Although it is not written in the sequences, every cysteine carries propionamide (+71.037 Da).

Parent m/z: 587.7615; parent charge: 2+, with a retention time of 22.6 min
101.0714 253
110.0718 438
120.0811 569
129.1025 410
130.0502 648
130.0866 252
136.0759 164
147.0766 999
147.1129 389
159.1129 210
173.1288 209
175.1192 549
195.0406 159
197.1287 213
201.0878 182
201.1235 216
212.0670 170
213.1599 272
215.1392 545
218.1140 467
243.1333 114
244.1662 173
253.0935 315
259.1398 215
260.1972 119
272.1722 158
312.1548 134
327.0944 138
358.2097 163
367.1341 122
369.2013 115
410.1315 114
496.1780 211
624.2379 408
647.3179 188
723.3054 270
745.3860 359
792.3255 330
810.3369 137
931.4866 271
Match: DHNEQVSFAQ
Confidence in the match: 0.99
Lower-ranked matches: none
Calculated monoisotopic mass: 1173.5051 Da
Backbone bonds with an ion: 8 of 9
Measured neutral mass: 1173.508 Da
Termini: one end was not made by the enzyme
Order taken from the database: D1-H2
Annotated peaks:
imm. Q: 101.0714
imm. H: 110.0718
imm. F: 120.0811
y1-NH3: 130.0502
y1: 147.0766
y2-NH3: 201.0878
y2: 218.1140
b2: 253.0935
b3: 367.1341
b4: 496.1780
b5: 624.2379
b6: 723.3054
b7-H2O: 792.3255
b7: 810.3369

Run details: The digesting enzyme was trypsin. Spectra from Q Exactive.